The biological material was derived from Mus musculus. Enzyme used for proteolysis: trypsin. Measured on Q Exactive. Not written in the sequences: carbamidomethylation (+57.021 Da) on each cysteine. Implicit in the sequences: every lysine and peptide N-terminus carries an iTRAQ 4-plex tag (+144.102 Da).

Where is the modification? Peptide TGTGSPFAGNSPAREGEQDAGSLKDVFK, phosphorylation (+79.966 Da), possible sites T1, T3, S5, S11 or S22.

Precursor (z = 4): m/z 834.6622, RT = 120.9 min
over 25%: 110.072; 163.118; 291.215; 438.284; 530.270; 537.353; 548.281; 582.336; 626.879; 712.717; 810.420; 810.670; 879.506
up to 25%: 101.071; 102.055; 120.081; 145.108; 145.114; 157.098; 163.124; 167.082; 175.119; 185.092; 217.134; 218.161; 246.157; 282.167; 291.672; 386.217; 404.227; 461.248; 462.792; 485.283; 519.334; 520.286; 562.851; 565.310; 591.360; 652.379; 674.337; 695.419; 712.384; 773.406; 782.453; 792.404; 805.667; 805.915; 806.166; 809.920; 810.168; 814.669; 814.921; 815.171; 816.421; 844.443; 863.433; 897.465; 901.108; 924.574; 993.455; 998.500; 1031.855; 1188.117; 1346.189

The location is S11: TGTGSPFAGNS[+79.9663]PAREGEQDAGSLKDVFK. A modification at S11 accounts for b5 at 548.281, b7 at 792.404 and b8 at 863.433, whereas one at S5 does not. Putting the modification on S11 matches b4 at 461.248, b5 at 548.281 and b7 at 792.404; putting it on T3 does not. The site that agrees with b1 at 246.157, b5 at 548.281 and b7 at 792.404 is S11 and not T1.

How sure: 99%
Ions assigned:
  101.07 imm. Q
  102.06 imm. E
  120.08 imm. F
  145.11 tag ion
  218.16 a1
  246.16 b1
  291.22 y1
  386.22 b3-H2O
  404.23 b3
  438.28 y2
  461.25 b4
  462.79 y5²⁺
  519.33 y6²⁺
  520.29 a5
  530.27 b5-H2O
  537.35 y3
  548.28 b5
  562.85 y7²⁺
  591.36 y8²⁺
  626.88 y9²⁺
  652.38 y4
  712.38 y17³⁺
  712.72 y17³⁺ isotope
  792.40 b7
  810.17 parent-H3PO4⁴⁺
  810.42 parent-H3PO4⁴⁺ isotope
  810.67 parent-H3PO4⁴⁺ 2nd isotope
  863.43 b8
  897.47 y14-NH3²⁺
  924.57 y5
  993.46 b19-H3PO4²⁺
  1188.12 y20-H3PO4²⁺